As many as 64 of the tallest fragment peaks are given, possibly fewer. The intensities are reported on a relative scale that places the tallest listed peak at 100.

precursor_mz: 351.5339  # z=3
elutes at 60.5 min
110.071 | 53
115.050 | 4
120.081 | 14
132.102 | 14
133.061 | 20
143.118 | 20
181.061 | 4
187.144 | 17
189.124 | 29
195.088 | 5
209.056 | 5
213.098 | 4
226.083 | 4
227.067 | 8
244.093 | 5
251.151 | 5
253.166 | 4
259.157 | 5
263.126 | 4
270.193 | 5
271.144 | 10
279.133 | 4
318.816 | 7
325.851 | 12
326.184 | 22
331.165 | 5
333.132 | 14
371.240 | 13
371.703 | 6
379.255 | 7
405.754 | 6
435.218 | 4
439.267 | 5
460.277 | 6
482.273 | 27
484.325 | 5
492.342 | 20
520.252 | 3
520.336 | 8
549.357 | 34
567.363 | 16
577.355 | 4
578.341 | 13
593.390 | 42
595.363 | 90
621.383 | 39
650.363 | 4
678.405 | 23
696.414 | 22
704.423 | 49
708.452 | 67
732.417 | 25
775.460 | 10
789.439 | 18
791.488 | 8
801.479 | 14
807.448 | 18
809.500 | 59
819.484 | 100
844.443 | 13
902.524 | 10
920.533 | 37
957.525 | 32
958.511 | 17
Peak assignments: y1 +L 132.102; y2 +G 189.124; y3 +H 326.184; y4 +I 439.267; y5 +R 595.363; y6 +I 708.452; y7 +T 809.500; b2 +DQ 244.093; y5-17 578.341; y7-18 791.488; y8-17 920.533; y8-18^2+ 460.277; b2-18 226.083; b2-17 227.067; TIR internal 371.240; TIRI internal 484.325; IRIH internal 520.336; imm(H) 110.071
Interpretation: DQTIRIHGL
Probability: 99%
Molecular formula: C45H77N15O14
Calculated monoisotopic mass: 1051.5774 Da
Precursor error: +2.3 ppm
Cleavages seen: 7 of 8
Taxon: Homo sapiens
Order not shown by the fragments: D1-Q2

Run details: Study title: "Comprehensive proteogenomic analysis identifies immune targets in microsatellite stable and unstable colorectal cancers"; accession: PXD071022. organism=Homo sapiens. The sample: material: primary tumor tissue (colon); clinical group: colorectal adenocarcinoma; extract: HLA class I peptides (W6/32 immunoprecipitation). Protease treatment was omitted before the peptides were measured. MS instrument: Orbitrap Ascend.